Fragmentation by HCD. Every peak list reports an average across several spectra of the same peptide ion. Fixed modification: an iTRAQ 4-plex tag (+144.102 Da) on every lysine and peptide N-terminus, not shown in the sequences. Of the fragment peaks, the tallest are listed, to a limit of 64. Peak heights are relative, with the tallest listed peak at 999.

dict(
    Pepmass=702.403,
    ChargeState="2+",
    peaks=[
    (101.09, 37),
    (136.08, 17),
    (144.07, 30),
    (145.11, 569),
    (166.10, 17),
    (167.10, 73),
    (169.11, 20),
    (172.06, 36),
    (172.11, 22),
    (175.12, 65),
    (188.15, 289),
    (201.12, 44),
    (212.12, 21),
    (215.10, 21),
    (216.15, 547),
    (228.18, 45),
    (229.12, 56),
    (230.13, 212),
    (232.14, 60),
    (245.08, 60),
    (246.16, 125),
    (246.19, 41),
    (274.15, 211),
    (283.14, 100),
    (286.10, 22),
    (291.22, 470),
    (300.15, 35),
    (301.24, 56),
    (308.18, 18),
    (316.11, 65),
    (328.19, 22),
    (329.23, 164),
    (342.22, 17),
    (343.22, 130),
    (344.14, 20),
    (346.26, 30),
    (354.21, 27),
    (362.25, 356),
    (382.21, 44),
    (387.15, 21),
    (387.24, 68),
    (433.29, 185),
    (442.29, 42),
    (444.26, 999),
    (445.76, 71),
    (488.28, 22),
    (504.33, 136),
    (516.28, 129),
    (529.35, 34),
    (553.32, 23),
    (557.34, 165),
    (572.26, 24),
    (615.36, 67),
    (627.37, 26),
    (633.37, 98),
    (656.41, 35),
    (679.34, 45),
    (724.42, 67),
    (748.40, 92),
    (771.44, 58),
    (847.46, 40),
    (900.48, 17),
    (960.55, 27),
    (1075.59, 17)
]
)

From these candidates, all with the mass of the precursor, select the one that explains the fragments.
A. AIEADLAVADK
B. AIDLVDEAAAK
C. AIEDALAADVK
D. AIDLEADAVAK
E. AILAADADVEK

B, which is AIDLVDEAAAK. The matched b and y ions number 4 for A, 16 for B, 4 for C, 9 for D and 4 for E.

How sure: 99%
What each peak is: 444.26: b3, 145.11: tag ion, 216.15: b1, 291.22: y1, 362.25: y2, 188.15: a1, 433.29: y3, 557.34: b4, 329.23: b2, 504.33: y4, 633.37: y5, 748.40: y6, 615.36: y5-H2O, 316.11: internal-DEA, 245.08: internal-DE, 771.44: b6, 301.24: a2, 847.46: y7, 656.41: b5, 529.35: a4, 960.55: y8, 328.19: internal-DLV, 387.15: internal-DEAA, 215.10: internal-VD, 344.14: internal-VDE, 308.18: y5-H2O 2+, 1075.59: y9, 900.48: b7